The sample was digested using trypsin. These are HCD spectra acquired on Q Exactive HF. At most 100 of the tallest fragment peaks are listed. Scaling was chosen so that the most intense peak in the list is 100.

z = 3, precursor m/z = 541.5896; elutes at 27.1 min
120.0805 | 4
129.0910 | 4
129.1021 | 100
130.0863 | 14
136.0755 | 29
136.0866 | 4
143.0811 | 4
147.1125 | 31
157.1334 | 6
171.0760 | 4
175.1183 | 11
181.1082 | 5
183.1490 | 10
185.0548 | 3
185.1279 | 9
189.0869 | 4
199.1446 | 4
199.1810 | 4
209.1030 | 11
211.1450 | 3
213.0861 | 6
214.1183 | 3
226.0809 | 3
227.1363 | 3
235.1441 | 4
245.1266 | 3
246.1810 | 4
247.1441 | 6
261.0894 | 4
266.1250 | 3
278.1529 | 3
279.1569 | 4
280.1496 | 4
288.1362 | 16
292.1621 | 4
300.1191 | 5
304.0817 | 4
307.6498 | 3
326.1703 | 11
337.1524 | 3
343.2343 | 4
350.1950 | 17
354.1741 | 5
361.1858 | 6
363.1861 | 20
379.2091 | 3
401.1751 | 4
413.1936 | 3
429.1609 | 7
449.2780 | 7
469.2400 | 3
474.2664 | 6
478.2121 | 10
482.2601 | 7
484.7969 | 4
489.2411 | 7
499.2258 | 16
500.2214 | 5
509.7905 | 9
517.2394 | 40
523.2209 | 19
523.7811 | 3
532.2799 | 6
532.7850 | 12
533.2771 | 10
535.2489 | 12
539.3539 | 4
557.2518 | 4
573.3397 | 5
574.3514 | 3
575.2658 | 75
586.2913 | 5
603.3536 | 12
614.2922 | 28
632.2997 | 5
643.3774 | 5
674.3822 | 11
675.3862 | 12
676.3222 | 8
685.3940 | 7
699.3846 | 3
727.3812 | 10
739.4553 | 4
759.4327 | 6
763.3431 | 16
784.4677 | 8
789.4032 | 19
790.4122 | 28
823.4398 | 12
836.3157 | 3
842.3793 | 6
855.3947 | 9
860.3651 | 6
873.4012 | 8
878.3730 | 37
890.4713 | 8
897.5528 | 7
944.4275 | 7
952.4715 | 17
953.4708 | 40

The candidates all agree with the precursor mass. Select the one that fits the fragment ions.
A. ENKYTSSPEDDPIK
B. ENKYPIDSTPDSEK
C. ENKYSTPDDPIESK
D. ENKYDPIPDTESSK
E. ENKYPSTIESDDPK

Choice B, ENKYPIDSTPDSEK.

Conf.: very high
Annotation:
129.1021 y1-H2O
130.0863 y1-NH3
136.0755 imm Y
147.1125 y1
226.0809 b2-H2O
288.1362 y5++
300.1191 int(PDS)
307.6498 b5-H2O++
326.1703 int(PID)
354.1741 b3-H2O
363.1861 y3
429.1609 int(PDSE)
478.2121 y4
517.2394 b4-H2O
535.2489 b4
557.2518 y5-H2O
575.2658 y5
614.2922 b5-H2O
632.2997 b5
727.3812 b6-H2O
763.3431 y7
860.3651 y8-H2O
878.3730 y8